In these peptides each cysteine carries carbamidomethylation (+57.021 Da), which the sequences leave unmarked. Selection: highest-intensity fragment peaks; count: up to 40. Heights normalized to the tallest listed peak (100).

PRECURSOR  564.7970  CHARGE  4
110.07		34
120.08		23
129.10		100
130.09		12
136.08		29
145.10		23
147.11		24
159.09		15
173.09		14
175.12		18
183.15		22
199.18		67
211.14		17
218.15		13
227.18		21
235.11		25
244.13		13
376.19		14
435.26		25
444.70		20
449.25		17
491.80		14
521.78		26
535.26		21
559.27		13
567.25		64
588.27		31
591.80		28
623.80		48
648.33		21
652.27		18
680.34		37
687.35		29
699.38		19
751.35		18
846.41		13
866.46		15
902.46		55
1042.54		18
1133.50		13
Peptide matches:
* KSLDKDPLLLSGTHVM(ox)EGSGR (0.90)
PTMs: oxidation on M16 | Chemical formula: C95H162N28O33S | Mass error: +0.4 ppm | Intensity explained: 38% | Neutral mass: 2255.159 Da | Residues whose order the peaks leave open: K1-L8, S11-T13, M16-E17, G18-G20
Fragment assignments: {"567.25": "y11(2+)", "623.80": "y12(2+)", "680.34": "y13(2+)", "110.07": "Imm-H", "588.27": "y6-CH4SO", "591.80": "y12-CH4SO(2+)", "535.26": "y11-CH4SO(2+)", "648.33": "y13-CH4SO(2+)", "444.70": "y8(2+)", "751.35": "y7", "175.12": "y1", "652.27": "y6", "449.25": "b8(2+)", "376.19": "y4", "1133.50": "y11"}

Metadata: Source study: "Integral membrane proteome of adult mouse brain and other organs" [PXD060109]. Sample species: Mus musculus. Sample conditions: genotype: wild type; material: forebrain; extract: integral membrane fraction (carbonate-extracted); time: adult. The digesting enzyme was trypsin.